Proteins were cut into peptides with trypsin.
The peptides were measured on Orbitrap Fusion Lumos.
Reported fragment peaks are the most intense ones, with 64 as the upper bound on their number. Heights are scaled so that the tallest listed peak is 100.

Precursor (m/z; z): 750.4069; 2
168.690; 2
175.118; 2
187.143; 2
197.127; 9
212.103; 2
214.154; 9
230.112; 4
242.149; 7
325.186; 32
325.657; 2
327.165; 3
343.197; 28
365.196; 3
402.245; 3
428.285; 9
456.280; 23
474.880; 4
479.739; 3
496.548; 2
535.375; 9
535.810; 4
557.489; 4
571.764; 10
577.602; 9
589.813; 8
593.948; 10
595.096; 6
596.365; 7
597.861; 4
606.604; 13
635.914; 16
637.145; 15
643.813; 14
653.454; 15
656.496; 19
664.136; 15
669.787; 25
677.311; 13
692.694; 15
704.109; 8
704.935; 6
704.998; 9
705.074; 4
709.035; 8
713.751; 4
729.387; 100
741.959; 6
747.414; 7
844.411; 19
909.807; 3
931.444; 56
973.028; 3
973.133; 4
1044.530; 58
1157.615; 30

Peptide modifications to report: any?
Modifications to report: none.

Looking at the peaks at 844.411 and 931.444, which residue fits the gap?
Observed difference: 87.033. Matching residue: serine (S). Residue mass: 87.032.

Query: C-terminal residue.
Arginine (R).

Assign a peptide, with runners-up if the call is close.
ITQIISDPTEVQR
Est. probability: 0.99
Lower-ranked matches: none in contention

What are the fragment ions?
{"175.118": "y1", "402.245": "y3", "729.387": "y6", "365.196": "y6^2", "844.411": "y7", "931.444": "y8", "1044.530": "y9", "1157.615": "y10", "343.197": "b3", "456.280": "b4", "197.127": "b2-H2O", "325.186": "b3-H2O", "187.143": "a2", "428.285": "a4", "212.103": "internal TQ-H2O", "214.154": "internal QI-CO", "230.112": "internal TQ", "242.149": "internal QI"}

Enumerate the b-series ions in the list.
b3 and b4.

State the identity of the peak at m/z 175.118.
m/z 175.118 = y1; the last residue (R), charge 1+.